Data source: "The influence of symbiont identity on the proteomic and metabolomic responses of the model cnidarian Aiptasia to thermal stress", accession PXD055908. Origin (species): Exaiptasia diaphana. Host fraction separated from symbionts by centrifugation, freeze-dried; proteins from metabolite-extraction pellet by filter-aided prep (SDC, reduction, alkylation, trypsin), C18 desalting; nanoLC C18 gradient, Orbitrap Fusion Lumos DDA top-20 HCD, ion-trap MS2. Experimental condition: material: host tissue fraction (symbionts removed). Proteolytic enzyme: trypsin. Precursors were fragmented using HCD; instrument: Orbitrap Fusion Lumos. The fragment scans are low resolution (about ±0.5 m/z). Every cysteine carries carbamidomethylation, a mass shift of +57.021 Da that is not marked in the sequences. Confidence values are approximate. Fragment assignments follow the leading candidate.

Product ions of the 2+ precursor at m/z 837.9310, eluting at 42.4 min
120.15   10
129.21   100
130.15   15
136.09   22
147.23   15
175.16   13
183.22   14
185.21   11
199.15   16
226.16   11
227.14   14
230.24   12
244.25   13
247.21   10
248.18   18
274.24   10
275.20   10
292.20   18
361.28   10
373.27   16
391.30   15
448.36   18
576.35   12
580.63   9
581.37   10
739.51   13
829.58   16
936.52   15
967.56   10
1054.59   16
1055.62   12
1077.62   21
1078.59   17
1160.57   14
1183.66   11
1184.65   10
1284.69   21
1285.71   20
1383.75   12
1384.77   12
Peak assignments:
129.21 y1-18
136.09 Imm-Y
147.23 y1
230.24 y2-18
248.18 y2
274.24 b2-18
275.20 b2-17
292.20 b2
361.28 y3
373.27 b3-18
391.30 b3
448.36 y4
576.35 y5
739.51 y6
936.52 b8
967.56 y8
1054.59 y9
1055.62 y9 M+1
1183.66 y10
1184.65 y10 M+1
1284.69 y11
1285.71 y11 M+1
1383.75 y12
1384.77 y12 M+1
Interpretation: KYVTESDLYQSLTK [0.99]
Mods: none
Theoretical neutral mass: 1673.8512 Da
Explained intensity: 67%
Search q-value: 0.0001
Residues the ladder does not order: K1-Y2, D7-L8